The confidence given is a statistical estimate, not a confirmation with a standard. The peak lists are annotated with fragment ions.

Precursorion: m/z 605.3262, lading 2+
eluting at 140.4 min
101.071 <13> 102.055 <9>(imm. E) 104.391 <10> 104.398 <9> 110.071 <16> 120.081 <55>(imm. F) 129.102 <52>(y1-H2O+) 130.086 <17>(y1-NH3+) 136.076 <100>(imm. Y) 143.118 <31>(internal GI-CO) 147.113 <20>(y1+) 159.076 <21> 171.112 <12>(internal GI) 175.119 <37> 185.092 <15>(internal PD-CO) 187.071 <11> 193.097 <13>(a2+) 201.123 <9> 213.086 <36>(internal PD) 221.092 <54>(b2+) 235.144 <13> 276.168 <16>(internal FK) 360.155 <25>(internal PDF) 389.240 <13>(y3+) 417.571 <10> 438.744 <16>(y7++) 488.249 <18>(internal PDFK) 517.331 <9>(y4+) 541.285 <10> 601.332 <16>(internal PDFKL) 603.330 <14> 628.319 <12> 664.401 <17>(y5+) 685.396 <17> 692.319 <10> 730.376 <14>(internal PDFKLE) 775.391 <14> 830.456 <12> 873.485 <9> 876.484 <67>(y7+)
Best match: YGIPDFKLEK (secure, 99%)
Modified residues: none
Share of listed intensity explained: 72%
Cleavages seen: 6 of 9
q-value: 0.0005
Protein's organism: Bordetella bronchiseptica
Order not fixed by the main ion series: Y1-G2, P4-D5, L8-E9

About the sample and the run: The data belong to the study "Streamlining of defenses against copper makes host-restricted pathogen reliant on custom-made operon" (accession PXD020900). This one is from Bordetella bronchiseptica. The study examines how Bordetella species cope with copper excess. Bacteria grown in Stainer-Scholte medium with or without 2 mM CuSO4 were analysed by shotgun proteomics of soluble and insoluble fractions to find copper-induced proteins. Recorded for this sample: material: cells; medium: Stainer-Scholte medium. The peptides result from digestion with trypsin. The mass spectrometer was Q Exactive.